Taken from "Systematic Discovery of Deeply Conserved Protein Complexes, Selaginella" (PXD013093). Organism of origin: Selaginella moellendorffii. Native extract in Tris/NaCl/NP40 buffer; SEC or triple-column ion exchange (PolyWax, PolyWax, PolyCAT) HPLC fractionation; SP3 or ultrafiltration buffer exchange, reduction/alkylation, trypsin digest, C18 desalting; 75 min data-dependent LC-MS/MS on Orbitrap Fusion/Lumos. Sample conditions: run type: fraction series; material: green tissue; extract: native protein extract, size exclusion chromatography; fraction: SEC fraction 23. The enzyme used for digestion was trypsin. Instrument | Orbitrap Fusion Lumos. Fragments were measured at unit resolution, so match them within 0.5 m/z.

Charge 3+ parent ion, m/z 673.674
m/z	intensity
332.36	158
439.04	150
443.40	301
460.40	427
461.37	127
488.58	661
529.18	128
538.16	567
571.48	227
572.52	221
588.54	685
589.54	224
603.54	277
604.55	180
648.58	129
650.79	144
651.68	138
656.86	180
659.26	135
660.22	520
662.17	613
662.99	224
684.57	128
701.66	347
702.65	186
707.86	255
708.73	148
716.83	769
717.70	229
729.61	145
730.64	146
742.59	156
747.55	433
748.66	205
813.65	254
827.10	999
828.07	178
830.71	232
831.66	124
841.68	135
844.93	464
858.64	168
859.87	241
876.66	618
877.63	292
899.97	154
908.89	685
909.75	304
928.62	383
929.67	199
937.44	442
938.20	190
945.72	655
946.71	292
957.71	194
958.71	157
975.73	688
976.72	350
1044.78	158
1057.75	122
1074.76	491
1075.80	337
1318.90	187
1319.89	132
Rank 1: QTM(ox)ASLVEVVDELQQQGK
Conf.: confident, 99%
Other possibilities: none
Modifications: oxidation on M3; Bond coverage: 12 of 17; Protein match: protein-disulfide reductase (SELMODRAFT_440252, D8RAI0); Organism: Selaginella moellendorffii; Order taken from the database: Q1-L6
Fragment annotation: {"b13^2+": 716.83, "b9": 975.73, "y5": 588.54, "b16^2+": 908.89, "b9^2+": 488.58, "y8": 945.72, "b8": 876.66, "b10^2+": 538.16, "b12^2+": 660.22, "b10": 1074.76, "b17^2+": 937.44, "b7": 747.55, "y4": 460.40, "b9 iso1": 976.72, "y6": 701.66, "b10 iso1": 1075.80, "y4-NH3": 443.40, "y8 iso1": 946.71, "b8 iso1": 877.63, "y7": 830.71, "y5-NH3": 571.48, "y5 iso1": 589.54, "b7 iso1": 748.66, "b9-H2O": 957.71, "b12": 1318.90, "y6 iso1": 702.65, "b8-H2O": 858.64, "y9": 1044.78, "y3": 332.36, "b7-NH3": 730.64, "b7-H2O": 729.61, "b12 iso1": 1319.89, "b6": 648.58, "y6-NH3": 684.57, "b10-H2O^2+": 529.18, "y4 iso1": 461.37, "y7 iso1": 831.66, "b10-NH3": 1057.75}